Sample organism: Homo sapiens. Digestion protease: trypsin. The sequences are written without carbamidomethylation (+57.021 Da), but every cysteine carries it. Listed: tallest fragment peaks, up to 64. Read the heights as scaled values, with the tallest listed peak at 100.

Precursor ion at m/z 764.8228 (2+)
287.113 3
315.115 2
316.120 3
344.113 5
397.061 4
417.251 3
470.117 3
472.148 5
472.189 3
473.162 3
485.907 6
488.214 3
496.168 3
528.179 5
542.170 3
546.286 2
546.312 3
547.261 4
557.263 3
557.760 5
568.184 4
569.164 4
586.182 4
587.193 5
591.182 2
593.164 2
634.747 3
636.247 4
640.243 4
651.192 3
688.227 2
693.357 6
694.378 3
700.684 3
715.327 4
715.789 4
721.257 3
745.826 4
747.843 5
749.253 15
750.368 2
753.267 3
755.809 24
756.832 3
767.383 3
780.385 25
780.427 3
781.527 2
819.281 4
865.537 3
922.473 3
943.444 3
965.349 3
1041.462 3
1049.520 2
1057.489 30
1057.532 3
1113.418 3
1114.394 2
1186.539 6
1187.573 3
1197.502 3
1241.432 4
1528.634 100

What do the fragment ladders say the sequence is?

With a charge of 2+, the precursor at m/z 764.8228 amounts to 1527.631 Da as a neutral molecule.

y series | from C-terminus | start H2O + H+ (19.018):
y(n) 417.251: +398.233 = an unread stretch
y(n) 546.286: +129.035 = E
y(n) 693.357: +147.071 = F
y(n) 780.385: +87.028 = S
y(n) 943.444: +163.059 = Y
y(n) 1057.489: +114.045 = N
y(n) 1186.539: +129.050 = E
The whole peptide (MH+) lies 342.10 above the last y ion, matching an unread stretch

From a start of one proton (1.007), the b ions read from the N-terminal end:
b(n) 472.148: +471.141 = an unread stretch
b(n) 586.182: +114.034 = N
b(n) 749.253: +163.071 = Y
b(n) 1241.432: +492.179 = an unread stretch
From the end of the b ladder to the whole peptide (MH+, less water): 269.20 = a gap that fits L/I + R (order open)

The complement of y 417.251 lies 129.04 from b 1241.432: E

Result: {342.10}ENYSFEE{269.20}, incomplete where a mass is shown.

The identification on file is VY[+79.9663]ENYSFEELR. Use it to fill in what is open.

VY[+79.9663] accounts for the 342.10 gap (calc. 342.098).
LR accounts for the 269.20 gap (calc. 269.185).
Whole peptide: calculated 1527.628 Da, measured 1527.631.

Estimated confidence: 99%
Assignments: 315.115 [a2], 417.251 [y3], 472.148 [b3], 546.286 [y4], 568.184 [b4-H2O], 569.164 [b4-NH3], 586.182 [b4], 693.357 [y5], 721.257 [a5], 749.253 [b5], 755.809 [precursor-H2O++], 780.385 [y6], 943.444 [y7], 965.349 [b7-H2O], 1057.489 [y8], 1186.539 [y9], 1241.432 [b9], 1528.634 [precursor]